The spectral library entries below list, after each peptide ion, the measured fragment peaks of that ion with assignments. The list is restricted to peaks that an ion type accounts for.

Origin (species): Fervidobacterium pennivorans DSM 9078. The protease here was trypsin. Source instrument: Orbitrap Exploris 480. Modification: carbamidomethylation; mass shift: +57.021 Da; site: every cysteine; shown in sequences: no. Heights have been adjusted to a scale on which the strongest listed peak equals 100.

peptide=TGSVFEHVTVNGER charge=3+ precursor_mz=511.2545
120.080 36 immonium F
131.081 42 a2
159.076 69 b2
175.119 29 y1
456.237 44 y8^2
475.224 30 y4
574.293 28 y5
594.290 32 y10^2
594.794 46 y10^2+i
675.342 100 y6
774.408 72 y7
911.470 40 y8
1040.510 24 y9
1187.577 16 y10
P(correct): 99%

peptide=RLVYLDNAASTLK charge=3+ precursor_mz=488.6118
129.102 84 y1-18
130.086 17 y1-17
136.076 100 immonium Y
147.113 34 y1
260.197 18 y2
341.264 9 a3
369.260 39 b3
448.276 21 y4
504.329 22 a4
519.314 31 y5
532.324 86 b4
590.349 18 y6
645.410 19 b5
704.396 16 y7
760.435 39 b6
802.391 15 y8-17
819.414 13 y8
874.480 22 b7
P(correct): 99%

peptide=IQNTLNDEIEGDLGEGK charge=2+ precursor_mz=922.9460
129.102 19 y1-18
147.113 11 y1
186.124 6 y2-18
188.103 7 internal NT-28
198.086 8 internal NT-18
204.134 42 y2
214.154 8 a2
216.097 20 internal NT
225.123 30 b2-17
242.150 100 b2
243.108 17 internal QN
311.171 11 internal NTL-18
315.166 7 y3-18
326.144 11 internal QNT-18
329.182 9 internal NTL
333.176 10 y3
344.155 8 internal QNT
356.192 23 b3
359.118 7 internal NDE
390.198 45 y4
439.229 24 b4-18
440.218 12 b4-17
457.240 25 b4
472.201 11 internal LNDE
503.282 51 y5
552.313 7 b5-18
570.323 6 b5
618.308 12 y6
675.330 60 y7
782.367 5 b7-17
786.363 13 y8-18
804.372 67 y8
857.394 8 y16-18^2
911.412 8 b8-17
917.456 39 y9
1028.483 10 y10-18
1046.498 32 y10
1161.526 40 y11
1257.567 7 y12-18
1258.548 15 y12-17
1275.567 93 y12
1371.634 6 y13-17
1388.654 41 y13
1489.701 26 y14
1585.722 9 y15-18
1586.720 18 y15-17
1603.746 50 y15
P(correct): 99%

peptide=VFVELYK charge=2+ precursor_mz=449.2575
120.081 100 immonium F
129.102 34 y1-18
130.086 6 y1-17
136.076 23 immonium Y
147.113 14 y1
201.123 8 internal VE-28
215.139 4 internal EL-28
219.149 44 a2
229.118 17 internal VE
243.133 4 internal EL
247.144 17 b2
292.166 3 y2-18
310.176 21 y2
342.202 11 internal VEL
376.186 11 internal FVE
423.261 10 y3
489.273 4 internal FVEL
534.290 3 y4-18
651.370 27 y5
798.438 19 y6
P(correct): 99%